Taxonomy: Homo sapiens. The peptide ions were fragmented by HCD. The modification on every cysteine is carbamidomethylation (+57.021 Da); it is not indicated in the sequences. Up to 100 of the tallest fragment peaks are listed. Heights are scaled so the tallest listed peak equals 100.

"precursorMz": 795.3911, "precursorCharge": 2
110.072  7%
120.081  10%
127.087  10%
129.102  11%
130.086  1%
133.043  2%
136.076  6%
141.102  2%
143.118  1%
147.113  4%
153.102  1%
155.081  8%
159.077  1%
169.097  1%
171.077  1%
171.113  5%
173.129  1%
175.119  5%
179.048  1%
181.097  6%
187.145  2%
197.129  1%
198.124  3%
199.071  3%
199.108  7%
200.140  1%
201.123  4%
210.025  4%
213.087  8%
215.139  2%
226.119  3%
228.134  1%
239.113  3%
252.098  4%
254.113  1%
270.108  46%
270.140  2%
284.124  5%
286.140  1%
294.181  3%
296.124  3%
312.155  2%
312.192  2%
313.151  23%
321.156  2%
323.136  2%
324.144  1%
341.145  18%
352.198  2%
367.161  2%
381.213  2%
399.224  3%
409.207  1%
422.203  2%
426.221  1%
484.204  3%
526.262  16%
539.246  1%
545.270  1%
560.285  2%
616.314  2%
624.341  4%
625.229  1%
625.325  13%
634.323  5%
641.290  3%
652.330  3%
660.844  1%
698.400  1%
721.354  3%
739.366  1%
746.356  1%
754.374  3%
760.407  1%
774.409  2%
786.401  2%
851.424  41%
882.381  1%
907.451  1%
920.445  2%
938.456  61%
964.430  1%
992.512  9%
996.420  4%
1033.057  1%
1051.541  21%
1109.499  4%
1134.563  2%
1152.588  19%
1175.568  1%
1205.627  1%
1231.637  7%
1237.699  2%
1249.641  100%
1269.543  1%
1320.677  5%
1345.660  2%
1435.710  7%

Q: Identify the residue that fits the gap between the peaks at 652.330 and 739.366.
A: Taking the difference yields 87.036, in agreement with serine (S), residue mass 87.032.

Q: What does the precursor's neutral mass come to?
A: Result 1588.768 Da; calc: (m/z − 1.00728) × 2.

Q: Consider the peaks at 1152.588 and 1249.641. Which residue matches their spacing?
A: The interval measures 97.053 and matches proline (P), residue mass 97.053.

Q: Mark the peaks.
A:
175.119 y1
526.262 y4
641.290 y5
754.374 y6
851.424 y7
426.221 y7^2
938.456 y8
1051.541 y9
1152.588 y10
1249.641 y11
625.325 y11^2
1320.677 y12
660.844 y12^2
1435.710 y13
155.081 b2
270.108 b3
341.145 b4
539.246 b6
652.330 b7
739.366 b8
321.156 y2-NH3
920.445 y8-H2O
1231.637 y11-H2O
616.314 y11-H2O^2
252.098 b3-H2O
323.136 b4-H2O
634.323 b7-H2O
721.354 b8-H2O
127.087 a2
313.151 a4
141.102 internal-AP-CO
169.097 internal-AP
171.113 internal-PT-CO
173.129 internal-IS-CO
181.097 internal-PT-H2O
187.145 internal-TI-CO
197.129 internal-TI-H2O
199.108 internal-PT
201.123 internal-IS
213.087 internal-PD
215.139 internal-TI
284.124 internal-PDA
294.181 internal-PTI-H2O
312.192 internal-PTI
399.224 internal-PTIS
136.076 imm Y

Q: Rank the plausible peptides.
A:
1. GPDAPTISPLN[+0.9840]TSYR (prob. 99%)

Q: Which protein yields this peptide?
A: Cell adhesion molecule CEACAM5 (CEACAM5, P06731), residues 236 to 250.